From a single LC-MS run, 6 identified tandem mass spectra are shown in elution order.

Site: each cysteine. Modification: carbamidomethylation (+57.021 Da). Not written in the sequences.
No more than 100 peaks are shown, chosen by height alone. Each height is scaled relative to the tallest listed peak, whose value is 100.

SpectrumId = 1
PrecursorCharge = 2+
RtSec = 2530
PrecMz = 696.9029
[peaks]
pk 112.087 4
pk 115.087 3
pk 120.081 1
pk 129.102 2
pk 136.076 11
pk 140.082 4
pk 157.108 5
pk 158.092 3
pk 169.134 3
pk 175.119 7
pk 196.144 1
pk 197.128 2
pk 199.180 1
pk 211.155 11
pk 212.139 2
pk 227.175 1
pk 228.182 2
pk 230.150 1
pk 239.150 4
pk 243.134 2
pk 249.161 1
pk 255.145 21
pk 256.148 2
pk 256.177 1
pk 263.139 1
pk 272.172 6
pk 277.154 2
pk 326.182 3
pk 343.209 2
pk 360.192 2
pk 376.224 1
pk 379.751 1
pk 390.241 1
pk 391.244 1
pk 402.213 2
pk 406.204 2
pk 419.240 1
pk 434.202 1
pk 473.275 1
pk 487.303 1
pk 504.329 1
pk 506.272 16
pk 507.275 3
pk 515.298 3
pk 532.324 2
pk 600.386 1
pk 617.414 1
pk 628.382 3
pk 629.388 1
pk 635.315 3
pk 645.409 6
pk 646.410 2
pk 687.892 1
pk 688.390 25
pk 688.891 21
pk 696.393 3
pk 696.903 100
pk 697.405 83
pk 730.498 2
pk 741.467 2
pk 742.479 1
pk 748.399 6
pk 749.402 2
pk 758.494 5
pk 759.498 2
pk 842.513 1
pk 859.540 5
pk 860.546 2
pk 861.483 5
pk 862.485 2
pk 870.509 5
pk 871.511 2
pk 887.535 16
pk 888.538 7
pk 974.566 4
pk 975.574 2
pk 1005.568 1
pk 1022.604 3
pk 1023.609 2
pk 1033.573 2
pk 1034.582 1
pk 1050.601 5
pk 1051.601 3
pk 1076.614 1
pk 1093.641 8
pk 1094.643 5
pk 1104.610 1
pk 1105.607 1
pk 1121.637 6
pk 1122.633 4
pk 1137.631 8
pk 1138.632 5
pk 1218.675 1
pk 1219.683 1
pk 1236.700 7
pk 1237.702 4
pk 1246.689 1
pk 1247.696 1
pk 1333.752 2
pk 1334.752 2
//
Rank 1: RVYLILEYAPR (prob. 99%)
Calculated monoisotopic mass: 1391.7925 Da | Explained intensity: 90% | Order taken from the database: none
Explained peaks: 112.087 immonium R-NH3, 136.076 immonium Y, 157.108 y1-H2O, 158.092 y1-NH3, 175.119 y1, 199.180 int(LI-CO), 227.175 int(LI), 228.182 a2, 239.150 b2-NH3, 243.134 int(LE), 249.161 int(YL-CO), 255.145 y2-NH3, 256.148 y2-NH3 iso1, 256.177 b2, 263.139 int(VY), 272.172 y2, 277.154 int(YL), 326.182 y3-NH3, 343.209 y3, 376.224 int(VYL), 379.751 b6++, 390.241 int(YLI), 402.213 b3-NH3, 419.240 b3, 504.329 a4, 506.272 y4, 507.275 y4 iso1, 515.298 b4-NH3, 532.324 b4, 617.414 a5, 628.382 b5-NH3, 629.388 b5-NH3 iso1, 635.315 y5, 645.409 b5, 646.410 b5 iso1, 687.892 precursor-H2O++, 688.390 precursor-NH3++, 688.891 precursor-NH3++ iso1, 696.903 precursor++, 697.405 precursor++ iso1, 730.498 a6, 741.467 b6-NH3, 748.399 y6, 749.402 y6 iso1, 758.494 b6, 759.498 b6 iso1, 859.540 a7, 860.546 a7 iso1, 861.483 y7, 862.485 y7 iso1, 870.509 b7-NH3, 871.511 b7-NH3 iso1, 887.535 b7, 888.538 b7 iso1, 974.566 y8, 975.574 y8 iso1, 1022.604 a8, 1023.609 a8 iso1, 1033.573 b8-NH3, 1034.582 b8-NH3 iso1, 1050.601 b8, 1051.601 b8 iso1, 1093.641 a9, 1094.643 a9 iso1, 1104.610 b9-NH3, 1105.607 b9-NH3 iso1, 1121.637 b9, 1122.633 b9 iso1, 1137.631 y9, 1138.632 y9 iso1, 1219.683 y10-NH3, 1236.700 y10, 1237.702 y10 iso1

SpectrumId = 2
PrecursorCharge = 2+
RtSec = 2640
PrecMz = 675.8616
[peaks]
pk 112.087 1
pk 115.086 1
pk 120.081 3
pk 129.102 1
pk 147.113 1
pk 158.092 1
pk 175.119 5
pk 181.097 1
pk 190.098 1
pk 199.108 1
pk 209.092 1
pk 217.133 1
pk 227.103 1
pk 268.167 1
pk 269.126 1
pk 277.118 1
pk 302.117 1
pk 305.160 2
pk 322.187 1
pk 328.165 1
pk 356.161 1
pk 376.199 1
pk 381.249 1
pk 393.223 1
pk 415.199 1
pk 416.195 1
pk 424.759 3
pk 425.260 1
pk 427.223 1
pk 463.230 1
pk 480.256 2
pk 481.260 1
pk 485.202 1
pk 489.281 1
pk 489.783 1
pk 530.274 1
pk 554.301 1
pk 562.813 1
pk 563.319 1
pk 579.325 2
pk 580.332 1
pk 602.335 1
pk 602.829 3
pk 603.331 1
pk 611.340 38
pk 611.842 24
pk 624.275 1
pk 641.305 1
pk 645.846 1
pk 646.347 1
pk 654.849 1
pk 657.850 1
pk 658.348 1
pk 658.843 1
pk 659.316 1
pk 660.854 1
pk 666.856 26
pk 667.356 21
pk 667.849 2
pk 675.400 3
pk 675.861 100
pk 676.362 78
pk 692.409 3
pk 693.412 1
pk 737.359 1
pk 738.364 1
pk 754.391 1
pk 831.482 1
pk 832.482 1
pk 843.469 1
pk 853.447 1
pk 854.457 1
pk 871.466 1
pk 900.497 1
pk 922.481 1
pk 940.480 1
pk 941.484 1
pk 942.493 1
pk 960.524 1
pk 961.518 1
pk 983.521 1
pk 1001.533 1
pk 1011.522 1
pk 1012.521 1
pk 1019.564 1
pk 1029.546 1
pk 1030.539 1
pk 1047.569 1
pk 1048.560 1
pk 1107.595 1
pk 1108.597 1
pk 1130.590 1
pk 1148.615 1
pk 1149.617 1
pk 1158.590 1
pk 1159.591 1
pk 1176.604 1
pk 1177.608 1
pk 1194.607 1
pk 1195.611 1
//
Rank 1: EPFERLVSAFR (prob. 99%)
Calculated monoisotopic mass: 1349.7092 Da | Explained intensity: 94% | Order taken from the database: none
Explained peaks: 112.087 immonium R-NH3, 120.081 immonium F, 158.092 y1-NH3, 175.119 y1, 199.108 a2, 209.092 b2-H2O, 227.103 b2, 277.118 int(FE), 305.160 y2-NH3, 322.187 y2, 356.161 b3-H2O, 376.199 y3-NH3, 393.223 y3, 424.759 y7++, 425.260 y7++ iso1, 463.230 y4-NH3, 480.256 y4, 481.260 y4 iso1, 485.202 b4-H2O, 489.281 y8++, 489.783 y8++ iso1, 530.274 int(PFER), 554.301 y9-NH3++, 562.813 y9++, 563.319 y9++ iso1, 579.325 y5, 580.332 y5 iso1, 602.335 y10-H2O++, 602.829 y10-NH3++, 603.331 y10-NH3++ iso1, 611.340 y10++, 611.842 y10++ iso1, 641.305 b5-H2O, 659.316 b5, 666.856 precursor-H2O++, 667.356 precursor-H2O++ iso1, 675.861 precursor++, 676.362 precursor++ iso1, 692.409 y6, 693.412 y6 iso1, 754.391 b6-H2O, 831.482 y7-NH3, 832.482 y7-NH3 iso1, 843.469 a7, 871.466 b7, 940.480 b8-H2O, 941.484 b8-H2O iso1, 942.493 b8-H2O iso2, 960.524 y8-NH3, 1011.522 b9-H2O, 1012.521 b9-H2O iso1, 1107.595 y9-NH3, 1108.597 y9-NH3 iso1, 1148.615 a10, 1149.617 a10 iso1, 1158.590 b10-H2O, 1159.591 b10-H2O iso1, 1176.604 b10, 1177.608 b10 iso1

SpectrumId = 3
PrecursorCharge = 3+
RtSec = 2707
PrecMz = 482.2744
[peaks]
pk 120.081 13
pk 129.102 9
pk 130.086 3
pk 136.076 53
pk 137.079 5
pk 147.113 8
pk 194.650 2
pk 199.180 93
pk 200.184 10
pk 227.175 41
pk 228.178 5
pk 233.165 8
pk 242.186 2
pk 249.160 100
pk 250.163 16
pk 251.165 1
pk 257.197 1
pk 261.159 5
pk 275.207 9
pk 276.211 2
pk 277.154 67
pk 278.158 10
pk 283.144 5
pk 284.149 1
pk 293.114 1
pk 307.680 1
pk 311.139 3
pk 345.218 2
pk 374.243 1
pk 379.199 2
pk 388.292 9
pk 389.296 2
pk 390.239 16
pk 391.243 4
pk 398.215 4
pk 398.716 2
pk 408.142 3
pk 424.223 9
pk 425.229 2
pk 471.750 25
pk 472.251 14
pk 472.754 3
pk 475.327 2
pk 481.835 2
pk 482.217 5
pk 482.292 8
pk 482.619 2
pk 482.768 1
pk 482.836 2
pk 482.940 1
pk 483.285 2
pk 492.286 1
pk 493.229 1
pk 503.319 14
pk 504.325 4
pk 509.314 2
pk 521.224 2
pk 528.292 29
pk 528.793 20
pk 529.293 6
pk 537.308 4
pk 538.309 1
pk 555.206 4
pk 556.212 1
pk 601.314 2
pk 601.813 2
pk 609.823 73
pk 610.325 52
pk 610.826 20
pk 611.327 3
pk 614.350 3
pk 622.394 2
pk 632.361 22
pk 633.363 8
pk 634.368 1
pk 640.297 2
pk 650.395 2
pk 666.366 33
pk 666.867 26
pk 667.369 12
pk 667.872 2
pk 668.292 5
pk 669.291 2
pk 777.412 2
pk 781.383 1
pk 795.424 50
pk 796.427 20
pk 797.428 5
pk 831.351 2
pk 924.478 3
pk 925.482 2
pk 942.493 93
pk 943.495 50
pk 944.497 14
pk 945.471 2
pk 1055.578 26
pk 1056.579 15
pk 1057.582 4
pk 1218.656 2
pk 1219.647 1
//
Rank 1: ILYLFYEDIKK (prob. 99%)
Calculated monoisotopic mass: 1443.8014 Da | Explained intensity: 96% | Order taken from the database: none
Explained peaks: 120.081 immonium F, 129.102 y1-H2O, 130.086 y1-NH3, 136.076 immonium Y, 137.079 immonium Y iso1, 147.113 y1, 194.650 y3++, 199.180 a2, 200.184 a2 iso1, 227.175 b2, 228.178 b2 iso1, 233.165 int(LF-CO), 242.186 int(IK), 249.160 int(LY-CO), 250.163 int(LY-CO) iso1, 251.165 int(LY-CO) iso2, 257.197 y2-H2O, 261.159 int(LF), 275.207 y2, 276.211 y2 iso1, 277.154 int(LY), 278.158 int(LY) iso1, 283.144 int(FY-CO), 284.149 int(FY-CO) iso1, 293.114 int(YE), 307.680 y5-H2O++, 311.139 int(FY), 388.292 y3, 389.296 y3 iso1, 390.239 b3, 391.243 b3 iso1, 398.215 y6++, 398.716 y6++ iso1, 408.142 int(YED), 424.223 int(YLF), 425.229 int(YLF) iso1, 471.750 y7++, 472.251 y7++ iso1, 472.754 y7++ iso2, 475.327 a4, 503.319 b4, 504.325 b4 iso1, 521.224 int(YEDI), 528.292 y8++, 528.793 y8++ iso1, 529.293 y8++ iso2, 537.308 int(LYLF), 538.309 int(LYLF) iso1, 555.206 int(FYED), 556.212 int(FYED) iso1, 601.314 y9-NH3++, 601.813 y9-NH3++ iso1, 609.823 y9++, 610.325 y9++ iso1, 610.826 y9++ iso2, 611.327 y9++ iso3, 614.350 y5-H2O, 622.394 a5, 632.361 y5, 633.363 y5 iso1, 634.368 y5 iso2, 650.395 b5, 666.366 y10++, 666.867 y10++ iso1, 667.369 y10++ iso2, 667.872 y10++ iso3, 777.412 y6-H2O, 795.424 y6, 796.427 y6 iso1, 797.428 y6 iso2, 924.478 b7-H2O, 925.482 b7-H2O iso1, 942.493 b7, 943.495 b7 iso1, 944.497 b7 iso2, 1055.578 y8, 1056.579 y8 iso1, 1057.582 y8 iso2

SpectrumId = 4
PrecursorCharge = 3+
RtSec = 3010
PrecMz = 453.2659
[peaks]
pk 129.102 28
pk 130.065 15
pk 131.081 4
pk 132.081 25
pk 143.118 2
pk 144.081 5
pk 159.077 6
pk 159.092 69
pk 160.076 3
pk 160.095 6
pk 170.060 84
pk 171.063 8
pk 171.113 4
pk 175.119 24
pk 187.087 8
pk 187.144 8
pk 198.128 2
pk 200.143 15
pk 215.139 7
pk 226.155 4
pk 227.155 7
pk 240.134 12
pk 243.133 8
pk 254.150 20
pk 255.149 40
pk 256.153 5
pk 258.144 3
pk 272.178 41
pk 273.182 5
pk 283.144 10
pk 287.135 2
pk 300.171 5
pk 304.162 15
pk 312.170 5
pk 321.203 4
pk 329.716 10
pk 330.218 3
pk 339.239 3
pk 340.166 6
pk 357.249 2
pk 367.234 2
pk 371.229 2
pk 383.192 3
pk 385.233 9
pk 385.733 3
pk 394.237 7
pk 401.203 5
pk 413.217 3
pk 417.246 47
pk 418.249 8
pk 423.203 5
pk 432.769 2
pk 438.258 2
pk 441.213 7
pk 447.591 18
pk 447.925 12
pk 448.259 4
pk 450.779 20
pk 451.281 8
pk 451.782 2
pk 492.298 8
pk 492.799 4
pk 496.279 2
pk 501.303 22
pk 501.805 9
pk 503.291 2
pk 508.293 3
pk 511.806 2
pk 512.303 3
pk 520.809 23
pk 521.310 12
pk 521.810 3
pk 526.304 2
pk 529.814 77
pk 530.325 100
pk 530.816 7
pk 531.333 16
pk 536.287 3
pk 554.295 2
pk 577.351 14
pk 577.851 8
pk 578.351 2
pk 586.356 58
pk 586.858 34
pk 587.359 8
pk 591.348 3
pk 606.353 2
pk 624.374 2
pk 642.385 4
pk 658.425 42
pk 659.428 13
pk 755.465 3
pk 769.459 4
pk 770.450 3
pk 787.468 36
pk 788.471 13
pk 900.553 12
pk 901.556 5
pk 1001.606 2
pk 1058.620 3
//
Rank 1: WLGTLEKLLER (prob. 99%)
Calculated monoisotopic mass: 1356.7765 Da | Explained intensity: 71% | Order taken from the database: none
Explained peaks: 131.081 int(GT-CO), 143.118 int(LG-CO), 159.077 int(GT), 159.092 immonium W, 160.095 immonium W iso1, 171.113 int(LG), 175.119 y1, 187.144 int(TL-CO), 215.139 int(TL), 240.134 int(EK-H2O), 243.133 int(LE), 258.144 int(EK), 272.178 a2, 273.182 a2 iso1, 287.135 y2-NH3, 300.171 b2, 304.162 y2, 321.203 y5-NH3++, 329.716 y5++, 330.218 y5++ iso1, 371.229 int(LEK), 385.233 y6-H2O++, 385.733 y6-H2O++ iso1, 394.237 y6++, 401.203 int(GTLE), 417.246 y3, 418.249 y3 iso1, 447.591 precursor-NH3+++, 447.925 precursor-NH3+++ iso1, 448.259 precursor-NH3+++ iso2, 450.779 y7++, 451.281 y7++ iso1, 451.782 y7++ iso2, 492.298 y8-H2O++, 492.799 y8-H2O++ iso1, 501.303 y8++, 501.805 y8++ iso1, 520.809 y9-H2O++, 521.310 y9-H2O++ iso1, 521.810 y9-H2O++ iso2, 529.814 y9++, 530.325 y4, 531.333 y4 iso1, 577.351 y10-H2O++, 577.851 y10-H2O++ iso1, 578.351 y10-H2O++ iso2, 586.356 y10++, 586.858 y10++ iso1, 587.359 y10++ iso2, 658.425 y5, 659.428 y5 iso1, 769.459 y6-H2O, 787.468 y6, 788.471 y6 iso1, 900.553 y7, 901.556 y7 iso1, 1001.606 y8, 1058.620 y9

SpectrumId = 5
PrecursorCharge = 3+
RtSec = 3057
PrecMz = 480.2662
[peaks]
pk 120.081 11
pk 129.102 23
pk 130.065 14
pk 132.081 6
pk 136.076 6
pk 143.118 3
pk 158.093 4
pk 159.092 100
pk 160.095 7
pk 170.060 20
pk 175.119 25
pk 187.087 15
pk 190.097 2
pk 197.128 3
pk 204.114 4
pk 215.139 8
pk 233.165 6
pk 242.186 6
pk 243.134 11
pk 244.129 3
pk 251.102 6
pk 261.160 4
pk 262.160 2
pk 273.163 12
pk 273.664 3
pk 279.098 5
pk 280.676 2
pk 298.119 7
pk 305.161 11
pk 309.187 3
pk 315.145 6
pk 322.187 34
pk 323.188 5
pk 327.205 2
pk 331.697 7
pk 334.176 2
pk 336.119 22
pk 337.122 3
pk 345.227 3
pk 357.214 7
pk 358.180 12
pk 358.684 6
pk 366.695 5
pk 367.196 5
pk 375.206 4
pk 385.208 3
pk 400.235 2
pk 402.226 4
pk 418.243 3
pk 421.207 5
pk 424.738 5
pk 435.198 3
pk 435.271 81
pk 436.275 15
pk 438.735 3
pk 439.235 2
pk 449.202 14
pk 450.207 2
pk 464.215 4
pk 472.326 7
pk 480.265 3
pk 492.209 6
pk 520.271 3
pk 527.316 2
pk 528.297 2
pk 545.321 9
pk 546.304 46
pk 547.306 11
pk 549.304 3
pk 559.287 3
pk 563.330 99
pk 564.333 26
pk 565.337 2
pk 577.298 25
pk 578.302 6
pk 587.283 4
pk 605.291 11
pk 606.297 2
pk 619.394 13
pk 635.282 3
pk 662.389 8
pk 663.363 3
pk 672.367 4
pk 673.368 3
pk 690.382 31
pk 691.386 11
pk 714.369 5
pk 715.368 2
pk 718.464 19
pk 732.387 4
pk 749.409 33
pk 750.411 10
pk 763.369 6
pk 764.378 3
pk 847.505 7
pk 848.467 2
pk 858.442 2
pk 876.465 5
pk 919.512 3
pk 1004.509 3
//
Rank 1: LKDYGLWQLFR (prob. 99%)
Calculated monoisotopic mass: 1437.7769 Da | Explained intensity: 72% | Order taken from the database: L1-K2
Explained peaks: 120.081 immonium F, 136.076 immonium Y, 158.093 y1-NH3, 159.092 immonium W, 160.095 immonium W iso1, 175.119 y1, 233.165 int(LF-CO), 242.186 b2, 244.129 int(KD), 251.102 int(DY-CO), 261.160 int(LF), 279.098 int(DY), 305.161 y2-NH3, 315.145 int(WQ), 322.187 y2, 323.188 y2 iso1, 334.176 int(YGL), 336.119 int(DYG), 337.122 int(DYG) iso1, 357.214 b3, 366.695 y5-NH3++, 375.206 y5++, 418.243 y3-NH3, 435.271 y3, 436.275 y3 iso1, 438.735 b7++, 439.235 b7++ iso1, 449.202 int(DYGL), 450.207 int(DYGL) iso1, 464.215 int(KDYG), 480.265 precursor+++, 520.271 b4, 545.321 y4-H2O, 546.304 y4-NH3, 547.306 y4-NH3 iso1, 549.304 a5, 559.287 b5-H2O, 563.330 y4, 564.333 y4 iso1, 565.337 y4 iso2, 577.298 b5, 578.302 b5 iso1, 662.389 a6, 672.367 b6-H2O, 673.368 b6-H2O iso1, 690.382 b6, 691.386 b6 iso1, 732.387 y5-NH3, 749.409 y5, 750.411 y5 iso1, 848.467 a7, 858.442 b7-H2O, 876.465 b7, 919.512 y7, 1004.509 b8

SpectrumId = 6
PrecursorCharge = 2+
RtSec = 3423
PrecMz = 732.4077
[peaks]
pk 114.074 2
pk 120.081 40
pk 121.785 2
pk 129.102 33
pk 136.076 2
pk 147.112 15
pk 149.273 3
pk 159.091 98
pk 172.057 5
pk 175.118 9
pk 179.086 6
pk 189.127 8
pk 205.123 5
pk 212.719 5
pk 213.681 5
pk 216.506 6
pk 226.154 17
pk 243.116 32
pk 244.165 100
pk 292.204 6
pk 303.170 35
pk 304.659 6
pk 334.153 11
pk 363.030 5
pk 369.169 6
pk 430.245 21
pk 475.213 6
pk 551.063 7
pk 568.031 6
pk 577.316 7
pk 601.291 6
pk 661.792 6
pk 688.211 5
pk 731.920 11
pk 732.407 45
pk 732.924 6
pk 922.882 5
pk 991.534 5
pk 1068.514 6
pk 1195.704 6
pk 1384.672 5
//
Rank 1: FHHPVRLFWPK (prob. 90%)
Calculated monoisotopic mass: 1462.7986 Da | Explained intensity: 63% | Order taken from the database: F1-L7
Explained peaks: 120.081 immonium F, 129.102 y1-H2O, 147.112 y1, 159.091 immonium W, 226.154 y2-H2O, 244.165 y2, 334.153 int(FW), 430.245 y3, 577.316 y4, 732.407 precursor++

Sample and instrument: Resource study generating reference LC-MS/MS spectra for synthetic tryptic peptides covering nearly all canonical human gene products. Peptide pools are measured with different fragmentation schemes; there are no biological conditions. The sample: run type: standard. Precursor fragmentation: HCD. The peptides are synthetic standards.